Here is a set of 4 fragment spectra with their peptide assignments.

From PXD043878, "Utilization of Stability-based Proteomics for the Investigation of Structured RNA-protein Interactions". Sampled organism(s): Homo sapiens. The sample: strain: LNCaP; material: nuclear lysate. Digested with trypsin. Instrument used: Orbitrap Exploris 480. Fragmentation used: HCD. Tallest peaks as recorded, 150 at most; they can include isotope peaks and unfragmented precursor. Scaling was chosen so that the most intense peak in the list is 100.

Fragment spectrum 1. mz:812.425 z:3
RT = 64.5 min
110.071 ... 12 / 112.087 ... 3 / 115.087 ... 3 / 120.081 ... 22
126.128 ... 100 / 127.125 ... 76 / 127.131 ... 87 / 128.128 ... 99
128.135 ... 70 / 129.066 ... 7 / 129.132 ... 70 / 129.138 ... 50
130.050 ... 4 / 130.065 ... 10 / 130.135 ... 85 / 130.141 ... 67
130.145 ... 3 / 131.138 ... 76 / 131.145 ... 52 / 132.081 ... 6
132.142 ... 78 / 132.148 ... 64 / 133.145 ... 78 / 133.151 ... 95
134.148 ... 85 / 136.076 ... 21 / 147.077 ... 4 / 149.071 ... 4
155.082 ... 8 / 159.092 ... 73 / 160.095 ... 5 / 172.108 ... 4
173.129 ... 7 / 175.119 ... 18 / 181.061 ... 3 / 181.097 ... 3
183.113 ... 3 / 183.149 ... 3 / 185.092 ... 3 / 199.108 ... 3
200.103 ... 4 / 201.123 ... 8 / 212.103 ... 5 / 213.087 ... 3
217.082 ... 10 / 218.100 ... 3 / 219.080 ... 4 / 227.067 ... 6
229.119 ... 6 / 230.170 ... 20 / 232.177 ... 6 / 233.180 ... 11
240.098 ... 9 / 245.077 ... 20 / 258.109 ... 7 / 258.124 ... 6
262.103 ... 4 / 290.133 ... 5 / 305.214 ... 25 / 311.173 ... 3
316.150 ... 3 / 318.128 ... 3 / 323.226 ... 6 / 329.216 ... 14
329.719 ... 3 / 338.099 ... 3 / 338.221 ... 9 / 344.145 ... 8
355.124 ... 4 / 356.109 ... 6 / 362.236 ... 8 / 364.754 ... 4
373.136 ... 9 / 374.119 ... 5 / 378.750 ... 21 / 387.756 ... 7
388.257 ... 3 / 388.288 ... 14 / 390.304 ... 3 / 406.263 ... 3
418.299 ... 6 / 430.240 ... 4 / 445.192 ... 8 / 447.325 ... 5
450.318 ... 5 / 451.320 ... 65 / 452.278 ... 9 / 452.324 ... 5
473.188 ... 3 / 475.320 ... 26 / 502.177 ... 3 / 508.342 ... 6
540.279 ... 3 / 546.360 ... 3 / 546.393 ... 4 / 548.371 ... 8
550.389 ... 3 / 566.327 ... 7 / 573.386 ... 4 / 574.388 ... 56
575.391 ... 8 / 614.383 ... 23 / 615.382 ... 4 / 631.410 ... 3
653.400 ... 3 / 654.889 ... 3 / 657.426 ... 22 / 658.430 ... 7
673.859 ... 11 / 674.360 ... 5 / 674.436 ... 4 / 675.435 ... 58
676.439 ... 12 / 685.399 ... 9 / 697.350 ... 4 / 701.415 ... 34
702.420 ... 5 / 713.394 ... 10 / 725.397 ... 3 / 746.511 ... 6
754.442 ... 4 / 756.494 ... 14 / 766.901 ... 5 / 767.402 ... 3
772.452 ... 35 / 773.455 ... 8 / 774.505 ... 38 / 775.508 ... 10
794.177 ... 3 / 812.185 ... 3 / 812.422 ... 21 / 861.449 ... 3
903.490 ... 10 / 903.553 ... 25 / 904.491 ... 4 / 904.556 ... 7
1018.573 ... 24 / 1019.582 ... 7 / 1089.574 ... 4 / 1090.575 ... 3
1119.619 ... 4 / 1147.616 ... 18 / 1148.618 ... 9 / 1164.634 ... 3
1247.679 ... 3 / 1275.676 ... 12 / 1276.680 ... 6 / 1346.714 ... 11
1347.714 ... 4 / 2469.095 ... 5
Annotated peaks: y1 +K[+304.2071] (451.32), y2 +Y (614.38), y3 +S (701.42), y4 +A (772.45), y5 +M (903.49), y6 +W (1089.57), b1 +[+304.2071]-G (362.24), b2 +L (475.32), b3 +V (574.39), b4 +T (675.44), b5 +V (774.51), b6 +E (903.55), b7 +D (1018.57), b8 +E (1147.62), b9 +Q (1275.68), b10 +A (1346.71), y4-H2O (754.44), b4-H2O (657.43), b5-H2O (756.49), a2 (447.33), a3 (546.39), a5 (746.51), a8 (1119.62), a9 (1247.68), int. QA-CO (172.11), int. VT-CO (173.13), int. VT-H2O (183.11), int. QA (200.10), int. VT (201.12), int. ED-CO (217.08), int. ED-H2O (227.07), int. VE (229.12), int. EQ-H2O (240.10), int. ED (245.08), int. EQ (258.11), int. AW (258.12), int. WM-CO (290.13), int. WM (318.13), int. VED (344.15), int. DEQ-H2O (355.12), int. EDE-H2O (356.11), int. DEQ (373.14), int. EDE (374.12), int. TVED (445.19), int. VEDE (473.19), int. EDEQ (502.18), Imm-Y (136.08), Imm-W (159.09), tag ion (305.21), reporter (126.13), reporter (127.13), reporter (127.13), reporter (128.13), reporter (128.14), reporter (129.13), reporter (129.14), reporter (130.14), reporter (130.14), reporter (130.15), reporter (131.14), reporter (131.15), reporter (132.14), reporter (132.15), reporter (133.15), reporter (133.15), reporter (134.15), Imm-W isotope (160.10), y1 isotope (452.32), b3 isotope (575.39), y2 isotope (615.38), b4-H2O isotope (658.43), b4 isotope (676.44), y3 isotope (702.42), y4 isotope (773.46), b5 isotope (775.51), y5 isotope (904.49), b6 isotope (904.56), b7 isotope (1019.58), y6 isotope (1090.58), b8 isotope (1148.62), b9 isotope (1276.68), b10 isotope (1347.71)
Best hit: [+304.2071]-GLVTVEDEQAWMASYK[+304.2071] (confidence 99%)
Theoretical neutral mass: 2434.2699 Da
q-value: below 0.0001
Protein match: 1-phosphatidylinositol 4,5-bisphosphate phosphodiesterase beta-4 (PLCB4, Q15147)
Organism: Homo sapiens

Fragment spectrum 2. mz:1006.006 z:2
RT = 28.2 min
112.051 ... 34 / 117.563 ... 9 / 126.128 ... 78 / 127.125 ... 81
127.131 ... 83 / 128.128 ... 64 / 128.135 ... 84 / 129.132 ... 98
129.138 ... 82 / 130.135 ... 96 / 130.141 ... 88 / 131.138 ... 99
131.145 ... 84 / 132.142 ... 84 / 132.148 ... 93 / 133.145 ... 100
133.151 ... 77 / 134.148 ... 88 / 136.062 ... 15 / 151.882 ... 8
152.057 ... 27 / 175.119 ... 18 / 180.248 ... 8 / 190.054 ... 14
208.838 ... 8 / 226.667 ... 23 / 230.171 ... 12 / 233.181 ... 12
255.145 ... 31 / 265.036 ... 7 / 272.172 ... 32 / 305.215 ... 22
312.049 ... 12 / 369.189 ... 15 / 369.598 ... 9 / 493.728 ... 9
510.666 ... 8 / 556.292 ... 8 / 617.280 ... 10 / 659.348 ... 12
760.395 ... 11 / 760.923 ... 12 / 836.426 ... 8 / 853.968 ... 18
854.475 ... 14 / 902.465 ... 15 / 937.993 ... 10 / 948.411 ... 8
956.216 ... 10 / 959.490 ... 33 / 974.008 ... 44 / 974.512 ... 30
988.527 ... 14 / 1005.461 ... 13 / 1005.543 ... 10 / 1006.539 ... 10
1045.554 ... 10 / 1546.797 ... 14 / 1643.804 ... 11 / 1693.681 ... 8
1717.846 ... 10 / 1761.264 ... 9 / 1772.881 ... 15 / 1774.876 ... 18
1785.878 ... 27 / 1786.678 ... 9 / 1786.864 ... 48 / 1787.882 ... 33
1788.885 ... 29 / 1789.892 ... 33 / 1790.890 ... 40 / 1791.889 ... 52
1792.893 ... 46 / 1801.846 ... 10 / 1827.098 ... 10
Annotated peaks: y1 +R (175.12), y2 +P (272.17), y6 (659.35), y7 +T (760.40), y9 +AA (902.47), y10 +G (959.49), y12 2+ +EK[+304.2071] (760.92), y14 2+ +SV (853.97), b1 +[+42.0106]-M[+15.9949] (190.05), y2-NH3 (255.15), y3-NH3 (369.19), b6-CH4SO (988.53), b7-CH4SO (1045.55), precursor-CH4SO 2+ (974.01), tag ion (305.22), reporter (126.13), reporter (127.13), reporter (127.13), reporter (128.13), reporter (128.14), reporter (129.13), reporter (129.14), reporter (130.14), reporter (130.14), reporter (131.14), reporter (131.15), reporter (132.14), reporter (132.15), reporter (133.15), reporter (133.15), reporter (134.15), y14 2+ isotope (854.48), precursor-CH4SO 2+ isotope (974.51)
Best hit: [+42.0106]-M[+15.9949]DSVEK[+304.2071]GAATSVSNPR (confidence 99%)
Theoretical neutral mass: 2010.0013 Da
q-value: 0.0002
Protein match: N-acylneuraminate cytidylyltransferase (CMAS, Q8NFW8)
Organism: Homo sapiens

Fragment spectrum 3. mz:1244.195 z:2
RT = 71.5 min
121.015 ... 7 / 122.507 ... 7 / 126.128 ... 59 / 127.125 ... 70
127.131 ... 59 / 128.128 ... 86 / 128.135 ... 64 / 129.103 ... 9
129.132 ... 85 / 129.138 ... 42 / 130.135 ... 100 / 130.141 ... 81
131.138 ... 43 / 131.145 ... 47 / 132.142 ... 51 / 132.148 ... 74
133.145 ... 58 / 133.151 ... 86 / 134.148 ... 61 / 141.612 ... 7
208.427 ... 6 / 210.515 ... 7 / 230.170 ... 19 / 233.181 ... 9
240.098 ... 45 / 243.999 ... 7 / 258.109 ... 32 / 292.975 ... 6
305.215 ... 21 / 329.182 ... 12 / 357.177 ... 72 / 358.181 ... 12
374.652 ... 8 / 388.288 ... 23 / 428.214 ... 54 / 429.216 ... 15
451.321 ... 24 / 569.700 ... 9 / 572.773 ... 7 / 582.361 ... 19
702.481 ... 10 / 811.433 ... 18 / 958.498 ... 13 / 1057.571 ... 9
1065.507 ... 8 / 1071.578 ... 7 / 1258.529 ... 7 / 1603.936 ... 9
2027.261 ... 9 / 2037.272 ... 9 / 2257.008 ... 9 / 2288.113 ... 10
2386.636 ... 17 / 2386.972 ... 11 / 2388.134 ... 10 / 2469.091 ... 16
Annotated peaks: y1 +K[+304.2071] (451.32), y2 +M (582.36), y4 +ND (811.43), y5 +F (958.50), y6 +V (1057.57), b3 +[+42.0106]-ASG (258.11), b4 +V (357.18), b5 +A (428.21), b3-H2O (240.10), a4 (329.18), int. GVIK[+304.2071] (702.48), tag ion (305.22), reporter (126.13), reporter (127.13), reporter (127.13), reporter (128.13), reporter (128.14), reporter (129.13), reporter (129.14), reporter (130.14), reporter (130.14), reporter (131.14), reporter (131.15), reporter (132.14), reporter (132.15), reporter (133.15), reporter (133.15), reporter (134.15), b4 isotope (358.18), b5 isotope (429.22)
Best hit: [+42.0106]-ASGVAVSDGVIK[+304.2071]VFNDMK[+304.2071] (confidence 90%)
Theoretical neutral mass: 2486.3700 Da
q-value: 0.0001
Protein match: Cofilin-1 (CFL1, P23528)
Organism: Homo sapiens

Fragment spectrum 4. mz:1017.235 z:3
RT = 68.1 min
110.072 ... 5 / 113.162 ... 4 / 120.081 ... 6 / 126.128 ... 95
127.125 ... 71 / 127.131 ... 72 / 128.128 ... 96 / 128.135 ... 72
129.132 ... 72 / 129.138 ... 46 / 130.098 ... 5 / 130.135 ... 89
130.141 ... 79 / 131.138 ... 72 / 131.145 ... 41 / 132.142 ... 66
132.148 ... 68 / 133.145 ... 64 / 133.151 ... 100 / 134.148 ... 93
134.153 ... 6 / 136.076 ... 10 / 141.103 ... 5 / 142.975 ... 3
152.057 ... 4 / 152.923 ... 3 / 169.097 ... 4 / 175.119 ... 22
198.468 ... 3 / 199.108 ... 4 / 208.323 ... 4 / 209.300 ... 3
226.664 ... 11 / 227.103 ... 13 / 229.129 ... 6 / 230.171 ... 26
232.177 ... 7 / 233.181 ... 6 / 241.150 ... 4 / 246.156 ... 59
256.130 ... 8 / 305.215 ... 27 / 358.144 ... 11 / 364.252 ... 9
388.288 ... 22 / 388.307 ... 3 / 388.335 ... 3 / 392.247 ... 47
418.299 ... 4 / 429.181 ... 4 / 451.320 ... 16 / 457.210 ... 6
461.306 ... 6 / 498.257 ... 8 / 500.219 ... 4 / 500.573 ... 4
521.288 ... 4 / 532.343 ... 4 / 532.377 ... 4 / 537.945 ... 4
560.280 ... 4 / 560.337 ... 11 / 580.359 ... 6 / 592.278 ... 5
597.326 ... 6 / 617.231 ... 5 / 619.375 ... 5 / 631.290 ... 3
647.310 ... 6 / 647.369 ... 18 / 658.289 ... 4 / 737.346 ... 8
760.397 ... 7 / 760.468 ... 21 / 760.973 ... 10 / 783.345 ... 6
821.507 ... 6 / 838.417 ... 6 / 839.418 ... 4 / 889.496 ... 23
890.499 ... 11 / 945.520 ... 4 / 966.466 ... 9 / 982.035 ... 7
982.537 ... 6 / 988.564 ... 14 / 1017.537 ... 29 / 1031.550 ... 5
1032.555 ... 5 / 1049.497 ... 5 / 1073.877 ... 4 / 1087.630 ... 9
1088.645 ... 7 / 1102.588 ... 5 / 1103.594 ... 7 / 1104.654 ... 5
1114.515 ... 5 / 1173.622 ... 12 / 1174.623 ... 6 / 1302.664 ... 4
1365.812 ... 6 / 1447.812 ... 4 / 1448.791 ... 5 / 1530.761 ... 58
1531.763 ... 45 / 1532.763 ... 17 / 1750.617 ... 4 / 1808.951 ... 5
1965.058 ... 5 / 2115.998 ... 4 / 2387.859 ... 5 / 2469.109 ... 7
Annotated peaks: y1 +R (175.12), y2 +A (246.16), y5 +QAD (560.28), y6 +S (647.31), y7 +L (760.40), y10 +SAI (1031.55), y11 +A (1102.59), y12 +A (1173.62), y13 +E (1302.66), y15 +PM (1530.76), y16 2+ +K[+304.2071] (982.04), b1 +[+304.2071]-S (392.25), b3 +PA (560.34), b4 +S (647.37), b6 +IE (889.50), b7 +V (988.56), b8 +V (1087.63), b9 2+ +K[+304.2071] (760.47), y2-NH3 (229.13), a1 (364.25), a2 (461.31), a3 (532.34), a4 (619.38), int. PA-CO (141.10), int. PA (169.10), int. PAS (256.13), int. PME (358.14), int. PMEA (429.18), int. PASIE (498.26), int. PMEAA (500.22), int. VK[+304.2071] (532.38), int. PASIEV (597.33), tag ion (305.22), reporter (126.13), reporter (127.13), reporter (127.13), reporter (128.13), reporter (128.14), reporter (129.13), reporter (129.14), reporter (130.14), reporter (130.14), reporter (131.14), reporter (131.15), reporter (132.14), reporter (132.15), reporter (133.15), reporter (133.15), reporter (134.15), reporter (134.15), b9 2+ isotope (760.97), b6 isotope (890.50), y16 2+ isotope (982.54), y10 isotope (1032.56), y11 isotope (1103.59), y12 isotope (1174.62), y15 isotope (1531.76), y15 2nd isotope (1532.76)
Best hit: [+304.2071]-SPASIEVVK[+304.2071]PMEAASAILSQADAR (confidence 99%)
Theoretical neutral mass: 3048.6775 Da
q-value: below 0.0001
Protein match: Guanine nucleotide-binding protein-like 3 (GNL3, Q9BVP2)
Organism: Homo sapiens